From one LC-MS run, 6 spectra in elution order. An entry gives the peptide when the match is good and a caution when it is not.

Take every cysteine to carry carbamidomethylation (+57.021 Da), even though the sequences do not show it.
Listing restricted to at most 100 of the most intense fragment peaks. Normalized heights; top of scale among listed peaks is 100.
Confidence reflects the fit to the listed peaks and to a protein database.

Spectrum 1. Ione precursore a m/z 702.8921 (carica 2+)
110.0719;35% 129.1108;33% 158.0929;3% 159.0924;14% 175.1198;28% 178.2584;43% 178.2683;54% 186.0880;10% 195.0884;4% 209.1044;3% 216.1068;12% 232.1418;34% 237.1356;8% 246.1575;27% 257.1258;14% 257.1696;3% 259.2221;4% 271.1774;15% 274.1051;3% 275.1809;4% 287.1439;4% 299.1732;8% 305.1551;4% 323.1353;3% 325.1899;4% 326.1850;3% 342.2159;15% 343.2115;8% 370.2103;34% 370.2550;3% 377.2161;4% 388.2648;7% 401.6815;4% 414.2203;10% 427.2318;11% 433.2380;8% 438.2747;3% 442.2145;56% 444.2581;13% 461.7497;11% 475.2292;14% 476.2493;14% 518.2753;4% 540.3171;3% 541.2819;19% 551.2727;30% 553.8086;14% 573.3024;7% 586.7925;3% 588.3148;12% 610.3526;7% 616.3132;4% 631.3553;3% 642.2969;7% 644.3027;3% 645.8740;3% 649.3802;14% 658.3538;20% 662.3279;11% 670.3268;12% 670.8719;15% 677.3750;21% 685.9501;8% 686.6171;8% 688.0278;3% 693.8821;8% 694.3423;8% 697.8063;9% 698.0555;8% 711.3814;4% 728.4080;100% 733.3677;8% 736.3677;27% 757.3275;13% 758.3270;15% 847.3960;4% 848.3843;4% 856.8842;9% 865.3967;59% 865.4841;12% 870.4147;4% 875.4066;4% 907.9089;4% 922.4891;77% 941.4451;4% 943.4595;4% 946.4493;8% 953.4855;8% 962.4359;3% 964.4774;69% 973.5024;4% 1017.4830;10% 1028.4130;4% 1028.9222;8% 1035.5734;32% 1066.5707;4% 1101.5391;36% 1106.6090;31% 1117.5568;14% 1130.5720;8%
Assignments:
175.1198 y(1) +R
246.1575 y(2) +A
518.2753 y(6)
631.3553 y(7) +I
728.4080 y(8) +P
433.2380 y(9)++ +H
922.4891 y(10) +G
461.7497 y(10)++
1035.5734 y(11) +I
1106.6090 y(12) +A
553.8086 y(12)++
610.3526 y(13)++ +I
645.8740 y(14)++ +A
186.0880 b(3) +GGA
299.1732 b(4) +I
370.2103 b(5) +A
540.3171 b(7) +IG
677.3750 b(8) +H
444.2581 b(10)++ +PI
711.3814 y(8)-NH3
158.0929 a(3)
271.1774 a(4)
342.2159 a(5)
649.3802 a(8)
693.8821 p-H2O++
110.0719 imm(H)
Interpretation: GGAIAIGHPIGASGAR, confident
Modified residues: none; Taxon: Rhizobium etli; Termini: one end was not made by the enzyme

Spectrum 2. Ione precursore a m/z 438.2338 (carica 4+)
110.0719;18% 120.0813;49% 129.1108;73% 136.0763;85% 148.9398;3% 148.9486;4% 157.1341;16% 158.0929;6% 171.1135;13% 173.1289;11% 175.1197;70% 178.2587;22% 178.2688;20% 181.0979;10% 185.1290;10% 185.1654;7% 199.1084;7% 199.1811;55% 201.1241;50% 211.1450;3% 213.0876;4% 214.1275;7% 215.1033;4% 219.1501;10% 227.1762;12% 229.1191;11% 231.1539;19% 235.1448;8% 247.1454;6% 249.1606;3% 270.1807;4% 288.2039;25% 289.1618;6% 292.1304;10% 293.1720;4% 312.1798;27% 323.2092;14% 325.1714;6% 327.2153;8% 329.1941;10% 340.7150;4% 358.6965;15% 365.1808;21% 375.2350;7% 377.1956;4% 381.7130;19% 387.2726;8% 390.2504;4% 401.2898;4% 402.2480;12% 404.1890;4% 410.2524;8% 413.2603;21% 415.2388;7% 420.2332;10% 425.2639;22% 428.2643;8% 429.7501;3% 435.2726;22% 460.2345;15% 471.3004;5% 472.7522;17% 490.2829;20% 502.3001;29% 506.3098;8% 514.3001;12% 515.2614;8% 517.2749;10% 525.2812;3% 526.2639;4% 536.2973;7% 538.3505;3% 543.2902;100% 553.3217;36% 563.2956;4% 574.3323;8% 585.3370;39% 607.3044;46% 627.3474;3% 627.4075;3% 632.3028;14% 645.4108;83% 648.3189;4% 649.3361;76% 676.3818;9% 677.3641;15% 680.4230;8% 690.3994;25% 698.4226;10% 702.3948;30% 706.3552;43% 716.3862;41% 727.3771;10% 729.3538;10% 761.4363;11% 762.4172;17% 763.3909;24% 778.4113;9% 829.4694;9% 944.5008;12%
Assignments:
175.1197 y(1) +R
312.1798 y(2) +H
425.2639 y(3) +I
553.3217 y(4) +Q
716.3862 y(5) +Y
358.6965 y(5)++
829.4694 y(6) +L
415.2388 y(6)++
944.5008 y(7) +D
472.7522 y(7)++
327.2153 b(3) +RLG
428.2643 b(4) +T
543.2902 b(5) +D
706.3552 b(6) +Y
517.2749 b(9)++ +VDL
158.0929 y(1)-NH3
536.2973 y(4)-NH3
410.2524 b(4)-H2O
525.2812 b(5)-H2O
526.2639 b(5)-NH3
110.0719 imm(H)
136.0763 imm(Y)
Interpretation: RLGTDYVDLYQIHR as its M+1 isotope, confident
Modified residues: none; Taxon: Rhizobium etli

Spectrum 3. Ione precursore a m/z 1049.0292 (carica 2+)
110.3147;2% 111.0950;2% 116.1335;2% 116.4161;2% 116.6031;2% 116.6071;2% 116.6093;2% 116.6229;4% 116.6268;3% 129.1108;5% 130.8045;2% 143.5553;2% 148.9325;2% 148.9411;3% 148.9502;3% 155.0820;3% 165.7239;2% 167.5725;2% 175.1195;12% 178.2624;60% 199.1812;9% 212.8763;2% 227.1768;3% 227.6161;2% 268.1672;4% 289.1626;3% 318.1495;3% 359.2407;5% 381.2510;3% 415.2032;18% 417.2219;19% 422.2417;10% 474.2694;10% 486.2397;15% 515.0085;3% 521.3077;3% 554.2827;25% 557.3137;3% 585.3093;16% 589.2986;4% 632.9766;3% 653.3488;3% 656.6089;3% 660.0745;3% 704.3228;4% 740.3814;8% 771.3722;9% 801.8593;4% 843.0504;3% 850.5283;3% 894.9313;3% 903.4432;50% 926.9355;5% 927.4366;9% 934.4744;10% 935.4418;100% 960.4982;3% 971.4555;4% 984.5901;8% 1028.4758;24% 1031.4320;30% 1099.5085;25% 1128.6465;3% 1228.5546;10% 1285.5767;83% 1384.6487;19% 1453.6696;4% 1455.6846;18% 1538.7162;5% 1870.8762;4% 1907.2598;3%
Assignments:
175.1195 y(1) +R
289.1626 y(2) +N
417.2219 y(4) +GA
554.2827 y(5) +H
653.3488 y(6) +V
740.3814 y(7) +S
971.4555 y(9) +CA
1028.4758 y(10) +G
1099.5085 y(11) +A
1228.5546 y(12) +E
1285.5767 y(13) +G
1384.6487 y(14) +V
1455.6846 y(15) +A
801.8593 y(16)++ +M(ox)
935.4418 y(19)++ +PGL
227.1768 b(2) +II
381.2510 b(4) +PG
1538.7162 y(16)-CH4SO
903.4432 y(19)-CH4SO++
926.9355 y(19)-NH3++
199.1812 a(2)
155.0820 PG internal
268.1672 IPG internal
318.1495 GLM(ox) internal
415.2032 PGLM(ox) internal
486.2397 PGLM(ox)A internal
585.3093 PGLM(ox)AV internal
927.4366 y(19)-NH3++ isotope
Interpretation: IIPGLM(ox)AVGEAGCASVHGANR as its M+1 isotope, confident
Modified residues: oxidation on M6; Taxon: Rhizobium etli

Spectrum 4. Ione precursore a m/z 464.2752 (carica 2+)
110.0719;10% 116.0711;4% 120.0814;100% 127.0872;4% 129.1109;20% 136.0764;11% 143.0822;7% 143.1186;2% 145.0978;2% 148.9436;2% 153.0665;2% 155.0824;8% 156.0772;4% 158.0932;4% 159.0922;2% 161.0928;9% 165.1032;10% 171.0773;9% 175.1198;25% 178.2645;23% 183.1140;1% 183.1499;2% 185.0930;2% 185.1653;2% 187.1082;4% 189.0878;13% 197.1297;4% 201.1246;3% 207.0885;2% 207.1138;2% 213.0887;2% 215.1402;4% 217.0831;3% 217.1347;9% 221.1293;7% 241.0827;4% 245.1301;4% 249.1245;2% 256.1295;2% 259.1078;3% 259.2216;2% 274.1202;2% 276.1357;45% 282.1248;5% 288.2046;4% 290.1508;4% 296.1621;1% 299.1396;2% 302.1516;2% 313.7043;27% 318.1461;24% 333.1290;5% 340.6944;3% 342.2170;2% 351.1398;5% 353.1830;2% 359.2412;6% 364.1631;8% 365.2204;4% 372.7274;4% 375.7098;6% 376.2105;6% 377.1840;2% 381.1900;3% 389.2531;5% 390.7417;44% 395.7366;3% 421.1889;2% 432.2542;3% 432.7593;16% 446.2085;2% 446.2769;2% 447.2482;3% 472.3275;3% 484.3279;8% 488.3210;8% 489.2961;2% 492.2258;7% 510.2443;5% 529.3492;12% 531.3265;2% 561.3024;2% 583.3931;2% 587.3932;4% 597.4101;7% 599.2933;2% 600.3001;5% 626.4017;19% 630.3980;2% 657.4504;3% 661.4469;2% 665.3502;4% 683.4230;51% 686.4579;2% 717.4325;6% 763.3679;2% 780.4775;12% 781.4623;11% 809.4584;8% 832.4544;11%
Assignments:
175.1198 y(1) +R
288.2046 y(2) +I
359.2412 y(3) +A
472.3275 y(4) +L
529.3492 y(5) +G
626.4017 y(6) +P
313.7043 y(6)++
683.4230 y(7) +G
342.2170 y(7)++
780.4775 y(8) +P
390.7417 y(8)++
245.1301 b(2) +FP
302.1516 b(3) +G
158.0932 y(1)-NH3
381.1900 b(4)-H2O
217.1347 a(2)
127.0872 PG-CO internal
155.0824 PG internal
120.0814 imm(F)
Interpretation: FPGPGLAIR, confident
Modified residues: none; Taxon: Rhizobium etli; Termini: one end was not made by the enzyme

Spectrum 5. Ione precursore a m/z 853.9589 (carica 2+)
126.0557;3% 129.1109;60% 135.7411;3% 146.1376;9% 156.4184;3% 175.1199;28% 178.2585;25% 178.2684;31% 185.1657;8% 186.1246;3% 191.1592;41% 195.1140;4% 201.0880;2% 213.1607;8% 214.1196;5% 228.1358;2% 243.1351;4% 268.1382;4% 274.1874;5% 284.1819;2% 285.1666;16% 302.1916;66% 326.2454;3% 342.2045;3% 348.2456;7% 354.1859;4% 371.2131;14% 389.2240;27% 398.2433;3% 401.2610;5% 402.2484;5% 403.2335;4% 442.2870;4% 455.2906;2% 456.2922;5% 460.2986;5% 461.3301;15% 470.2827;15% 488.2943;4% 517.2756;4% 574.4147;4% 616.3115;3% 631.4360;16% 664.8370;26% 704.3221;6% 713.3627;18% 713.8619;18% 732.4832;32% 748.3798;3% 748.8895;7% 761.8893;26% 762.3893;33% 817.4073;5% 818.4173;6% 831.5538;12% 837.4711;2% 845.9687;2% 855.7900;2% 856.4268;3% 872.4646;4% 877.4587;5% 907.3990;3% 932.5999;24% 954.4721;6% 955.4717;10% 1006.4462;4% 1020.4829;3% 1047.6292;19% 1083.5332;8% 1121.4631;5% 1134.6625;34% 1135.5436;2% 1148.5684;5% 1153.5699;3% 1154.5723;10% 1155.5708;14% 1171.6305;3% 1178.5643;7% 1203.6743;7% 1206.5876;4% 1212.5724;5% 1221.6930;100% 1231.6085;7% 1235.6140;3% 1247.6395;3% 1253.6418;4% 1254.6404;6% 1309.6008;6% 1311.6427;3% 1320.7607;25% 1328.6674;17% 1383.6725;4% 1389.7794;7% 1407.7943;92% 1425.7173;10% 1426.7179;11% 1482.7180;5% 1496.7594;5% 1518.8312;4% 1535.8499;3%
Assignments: no assignments
Interpretation: unidentified

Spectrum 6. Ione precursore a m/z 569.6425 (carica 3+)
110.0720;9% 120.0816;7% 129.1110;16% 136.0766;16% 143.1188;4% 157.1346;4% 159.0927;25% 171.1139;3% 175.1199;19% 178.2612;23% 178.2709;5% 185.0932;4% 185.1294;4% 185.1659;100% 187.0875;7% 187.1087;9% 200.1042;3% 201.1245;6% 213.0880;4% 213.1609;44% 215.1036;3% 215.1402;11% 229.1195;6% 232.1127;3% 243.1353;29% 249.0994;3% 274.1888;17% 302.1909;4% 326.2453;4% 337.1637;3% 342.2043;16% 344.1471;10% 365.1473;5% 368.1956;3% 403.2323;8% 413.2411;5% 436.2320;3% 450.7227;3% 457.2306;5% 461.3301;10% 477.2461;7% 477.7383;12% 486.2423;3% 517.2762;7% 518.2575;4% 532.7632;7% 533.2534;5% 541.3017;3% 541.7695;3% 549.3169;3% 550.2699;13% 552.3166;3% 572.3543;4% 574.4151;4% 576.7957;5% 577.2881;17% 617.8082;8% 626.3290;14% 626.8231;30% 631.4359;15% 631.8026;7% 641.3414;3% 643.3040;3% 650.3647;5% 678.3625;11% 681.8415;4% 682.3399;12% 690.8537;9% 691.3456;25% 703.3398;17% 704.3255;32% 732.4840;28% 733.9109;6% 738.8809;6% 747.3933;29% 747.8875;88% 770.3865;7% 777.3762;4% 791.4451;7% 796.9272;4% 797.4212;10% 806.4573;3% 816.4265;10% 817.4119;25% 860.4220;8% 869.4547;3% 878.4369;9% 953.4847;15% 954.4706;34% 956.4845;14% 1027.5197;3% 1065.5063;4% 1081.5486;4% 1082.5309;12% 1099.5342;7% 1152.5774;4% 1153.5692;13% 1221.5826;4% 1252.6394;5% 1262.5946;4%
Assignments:
175.1199 y(1) +R
274.1888 y(2) +V
403.2323 y(3) +E
518.2575 y(4) +N(deam)
704.3255 y(6) +GE
817.4119 y(7) +L
954.4706 y(8) +H
477.7383 y(8)++
1082.5309 y(9) +Q
541.7695 y(9)++
1153.5692 y(10) +A
577.2881 y(10)++
1252.6394 y(11) +V
626.8231 y(11)++
691.3456 y(12)++ +E
747.8875 y(13)++ +L
797.4212 y(14)++ +V
213.1609 b(2) +LV
326.2453 b(3) +L
1065.5063 y(9)-NH3
532.7632 y(9)-H2O++
533.2534 y(9)-NH3++
682.3399 y(12)-H2O++
738.8809 y(13)-H2O++
185.1659 a(2)
143.1188 VA-CO internal
171.1139 VA internal
200.1042 AQ internal
201.1245 EV-CO internal
215.1402 LE-CO internal
229.1195 EV internal
243.1353 LE internal
337.1637 AQH internal
342.2043 VLE internal
344.1471 N(deam)EV internal
413.2411 LEVA internal
436.2320 VAQH internal
110.0720 imm(H)
Interpretation: LVLEVAQHLGEN(deam)EVR, tentative; else LVLEVAQ(deam)HLGENEVR, doubtful
Taxon: Rhizobium etli

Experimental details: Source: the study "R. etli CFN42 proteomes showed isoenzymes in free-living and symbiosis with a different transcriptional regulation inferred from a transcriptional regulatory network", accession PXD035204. The sample is from Rhizobium etli CFN 42. Conditions of this sample: strain: CFN42; material: bacteroids from root nodules; setting: symbiosis with Phaseolus vulgaris; time: 18 days post-inoculation. The proteins were cleaved with trypsin. Recorded with HCD fragmentation (instrument: LTQ).